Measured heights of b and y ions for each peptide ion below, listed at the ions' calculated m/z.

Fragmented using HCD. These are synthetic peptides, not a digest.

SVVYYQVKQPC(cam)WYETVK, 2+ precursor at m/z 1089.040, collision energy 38
<peaks>
147.1128 [197] "y1"
187.1077 [921] "b2"
246.1812 [106] "y2"
286.1761 [999] "b3"
347.2289 [188] "y3"
449.2395 [208] "b4"
476.2715 [134] "y4"
612.3028 [34] "b5"
639.3348 [162] "y5"
825.4141 [79] "y6"
985.4448 [27] "y7"
1082.4976 [589] "y8"
1095.5834 [65] "b9"
1210.5562 [29] "y9"
1437.7195 [40] "y11"
</peaks>

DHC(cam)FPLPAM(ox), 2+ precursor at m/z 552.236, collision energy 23
<peaks>
166.0532 [307] "y1"
237.0903 [76] "y2"
253.0931 [27] "b2"
329.1261 [16] "b5++"
334.1431 [999] "y3"
385.6682 [9] "b6++"
413.1238 [55] "b3"
434.1945 [44] "b7++"
447.2272 [16] "y4"
469.7131 [20] "b8++"
544.2800 [71] "y5"
560.1922 [192] "b4"
657.2449 [41] "b5"
691.3484 [4] "y6"
770.3290 [729] "b6"
851.3790 [4] "y7"
867.3818 [25] "b7"
938.4189 [193] "b8"
</peaks>

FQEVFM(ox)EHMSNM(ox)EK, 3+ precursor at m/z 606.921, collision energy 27
<peaks>
147.1128 [97] "y1"
276.1343 [406] "b2"
405.1768 [100] "b3"
446.6862 [19] "y7++"
504.2453 [27] "b4"
584.7252 [64] "y9++"
658.2594 [353] "y10++"
707.7936 [302] "y11++"
755.3062 [60] "y6"
772.3044 [999] "b12++"
772.3149 [999] "y12++"
836.3442 [87] "y13++"
892.3652 [30] "y7"
1021.4077 [35] "y8"
1168.4431 [18] "y9"
1315.5116 [27] "y10"
</peaks>

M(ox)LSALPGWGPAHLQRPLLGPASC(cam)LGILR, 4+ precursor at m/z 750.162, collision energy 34
<peaks>
175.1190 [707] "y1"
261.1267 [516] "b2"
288.2030 [129] "y2"
348.1588 [139] "b3"
419.1959 [147] "b4"
634.3682 [136] "y17+++"
709.4053 [198] "y20+++"
738.3768 [172] "b14++"
761.9479 [102] "y14++"
771.4318 [255] "y21+++"
790.4390 [131] "y22+++"
818.4553 [128] "y7"
822.7899 [999] "y23+++"
825.9772 [164] "y15++"
860.4846 [242] "y24+++"
866.4542 [181] "b25+++"
882.5193 [322] "y16++"
951.0487 [289] "y17++"
986.5452 [210] "y9"
1035.0936 [331] "y19++"
1043.5667 [126] "y10"
1063.6044 [396] "y20++"
1185.1548 [139] "y22++"
1233.6812 [345] "y23++"
</peaks>

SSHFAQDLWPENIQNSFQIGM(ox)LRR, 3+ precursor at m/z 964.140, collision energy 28
<peaks>
175.1190 [119] "y1"
312.1302 [891] "b3"
459.1987 [541] "b4"
530.2358 [400] "b5"
658.2944 [267] "b6"
773.3213 [186] "b7"
796.9199 [110] "y13++"
886.4053 [322] "b8"
909.9676 [999] "y15++"
1003.0073 [518] "y16++"
1059.5493 [381] "y17++"
1072.4846 [266] "b9"
1117.0627 [348] "y18++"
1181.0920 [466] "y19++"
1216.6106 [712] "y20++"
1290.1448 [659] "y21++"
</peaks>

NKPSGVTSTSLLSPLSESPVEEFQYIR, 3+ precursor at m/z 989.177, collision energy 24
<peaks>
175.1190 [175] "y1"
243.1452 [156] "b2"
288.2030 [102] "y2"
340.1979 [16] "b3"
428.2216 [30] "y6++"
451.2664 [174] "y3"
480.2433 [31] "b10++"
536.7853 [46] "b11++"
579.3250 [173] "y4"
583.3198 [78] "b6"
590.8035 [555] "y9++"
593.3273 [116] "b12++"
634.3195 [310] "y10++"
636.8433 [239] "b13++"
684.3675 [52] "b7"
685.3698 [126] "b14++"
698.8408 [15] "y11++"
726.3933 [160] "y5"
741.9117 [152] "b15++"
771.3995 [48] "b8"
785.4278 [113] "b16++"
798.8989 [18] "y13++"
847.4252 [965] "y14++"
849.9491 [163] "b17++"
855.4359 [177] "y6"
872.4472 [57] "b9"
890.9412 [300] "y15++"
893.4651 [335] "b18++"
947.4833 [32] "y16++"
959.4792 [79] "b10"
984.4785 [287] "y7"
991.5257 [55] "b20++"
1047.5413 [23] "y18++"
1056.0470 [33] "b21++"
1072.5634 [168] "b11"
1083.5470 [84] "y8"
1120.5682 [29] "b22++"
1180.5997 [999] "y9"
1185.6473 [361] "b12"
1194.1024 [22] "b23++"
1258.1317 [23] "b24++"
1267.6317 [490] "y10"
1272.6794 [577] "b13"
1339.6635 [26] "b25++"
1396.6743 [170] "y11"
1482.8163 [67] "b15"
1483.7063 [196] "y12"
1693.8431 [182] "y14"
1698.8909 [45] "b17"
1780.8752 [66] "y15"
1785.9229 [71] "b18"
</peaks>

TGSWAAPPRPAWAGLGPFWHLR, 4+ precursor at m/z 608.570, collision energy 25
<peaks>
159.0764 [124] "b2"
175.1190 [34] "y1"
288.2030 [29] "y2"
425.2619 [44] "y3"
428.2348 [186] "y6++"
432.1878 [46] "b4"
456.7456 [190] "y7++"
503.2249 [64] "b5"
513.2876 [31] "y8++"
541.7983 [57] "y9++"
574.2620 [52] "b6"
577.3169 [39] "y10++"
587.6547 [31] "y15+++"
611.3412 [42] "y4"
620.0056 [999] "y16+++"
643.6847 [559] "y17+++"
667.3637 [564] "y18+++"
703.8518 [18] "b14++"
729.3901 [207] "y19+++"
754.4015 [25] "y13++"
758.4008 [115] "y20+++"
758.4097 [115] "y5"
777.4080 [55] "y21+++"
788.9046 [26] "b16++"
855.4624 [92] "y6"
880.9785 [55] "y15++"
912.4839 [104] "y7"
929.5048 [120] "y16++"
965.0234 [48] "y17++"
1000.5419 [38] "y18++"
1082.5894 [25] "y9"
</peaks>

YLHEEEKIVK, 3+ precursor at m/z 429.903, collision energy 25
<peaks>
147.1128 [73] "y1"
246.1812 [40] "y2"
277.1547 [74] "b2"
308.7050 [66] "y5++"
336.6530 [5] "b5++"
359.2653 [44] "y3"
414.2136 [35] "b3"
437.7477 [33] "y7++"
465.2218 [8] "b7++"
487.3603 [19] "y4"
506.2771 [999] "y8++"
521.7639 [38] "b8++"
543.2562 [18] "b4"
562.8192 [326] "y9++"
571.2980 [34] "b9++"
672.2988 [50] "b5"
745.4454 [38] "y6"
801.3414 [24] "b6"
874.4880 [61] "y7"
929.4363 [18] "b7"
</peaks>

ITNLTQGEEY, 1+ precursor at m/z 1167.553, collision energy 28
<peaks>
182.0812 [45] "y1"
215.1390 [120] "b2"
311.1237 [88] "y2"
329.1819 [999] "b3"
440.1664 [23] "y3"
442.2660 [531] "b4"
543.3137 [442] "b5"
625.2464 [657] "y5"
671.3723 [464] "b6"
726.2941 [527] "y6"
728.3937 [300] "b7"
857.4363 [346] "b8"
953.4211 [65] "y8"
986.4789 [226] "b9"
1054.4688 [21] "y9"
</peaks>

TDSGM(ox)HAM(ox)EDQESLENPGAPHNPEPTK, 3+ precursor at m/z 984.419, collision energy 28
<peaks>
147.1128 [61] "y1"
217.0819 [55] "b2"
248.1605 [28] "y2"
345.2133 [466] "y3"
460.2352 [284] "y8++"
524.2645 [35] "y10++"
554.1895 [40] "b10++"
571.3086 [412] "y5"
572.7909 [993] "y11++"
618.2188 [117] "b11++"
629.8124 [292] "y12++"
645.2297 [85] "b6"
682.7401 [197] "b12++"
685.3515 [176] "y6"
716.2668 [79] "b7"
726.2561 [345] "b13++"
782.7982 [67] "b14++"
794.3917 [68] "y15++"
822.4105 [59] "y7"
847.3195 [153] "b15++"
863.3022 [84] "b8"
904.3409 [160] "b16++"
919.4632 [909] "y8"
990.5003 [146] "y9"
992.3448 [55] "b9"
1016.8966 [59] "b19++"
1047.5217 [249] "y10"
1107.3717 [136] "b10"
1133.9524 [47] "b21++"
1144.5746 [999] "y11"
1190.9739 [77] "b22++"
1235.4303 [66] "b11"
1258.6174 [345] "y12"
1304.0216 [90] "b24++"
1364.4729 [139] "b12"
1387.6600 [190] "y13"
1451.5050 [51] "b13"
1693.6316 [79] "b15"
1807.6746 [71] "b16"
</peaks>

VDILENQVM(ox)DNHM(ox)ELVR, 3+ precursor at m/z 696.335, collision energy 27
<peaks>
175.1190 [112] "y1"
215.1026 [377] "b2"
274.1874 [38] "y2"
328.1867 [626] "b3"
387.2714 [49] "y3"
400.7078 [18] "y6++"
441.2708 [82] "b4"
457.7293 [32] "y7++"
515.2427 [41] "y8++"
516.3140 [47] "y4"
570.3134 [54] "b5"
588.7604 [164] "y9++"
638.2947 [211] "y10++"
663.3494 [60] "y5"
702.3239 [106] "y11++"
759.3454 [675] "y12++"
800.4083 [46] "y6"
812.4149 [24] "b7"
823.8667 [999] "y13++"
880.4088 [905] "y14++"
911.4833 [9] "b8"
914.4512 [55] "y7"
936.9507 [282] "y15++"
994.4642 [255] "y16++"
1029.4781 [66] "y8"
1176.5135 [84] "y9"
1275.5820 [42] "y10"
</peaks>